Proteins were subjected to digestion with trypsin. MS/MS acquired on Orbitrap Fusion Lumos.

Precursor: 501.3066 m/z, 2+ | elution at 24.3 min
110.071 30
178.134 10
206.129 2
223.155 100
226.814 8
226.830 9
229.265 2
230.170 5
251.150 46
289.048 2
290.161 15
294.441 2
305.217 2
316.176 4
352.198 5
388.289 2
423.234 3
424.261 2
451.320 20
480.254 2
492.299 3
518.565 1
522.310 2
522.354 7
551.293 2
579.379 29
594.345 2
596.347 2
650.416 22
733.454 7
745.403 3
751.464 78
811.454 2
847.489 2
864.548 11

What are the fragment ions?
451.320 y1 +K[TMTpro]; 522.354 y2 +A; 579.379 y3 +G; 650.416 y4 +A; 751.464 y5 +T; 864.548 y6 +I; 251.150 b2 +HI; 352.198 b3 +T; 423.234 b4 +A; 480.254 b5 +G; 551.293 b6 +A; 733.454 y5-H2O; 424.261 y6-NH3(2+); 223.155 a2; 492.299 parent-H2O(2+); 110.071 Imm-H; 305.217 tag ion

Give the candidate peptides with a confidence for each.
* HITAGAK[TMTpro], very strong, 99%

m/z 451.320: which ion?
The identity of the m/z 451.320 peak is y1: the last residue (K), charge 1+.

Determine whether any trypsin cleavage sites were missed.
No missed sites.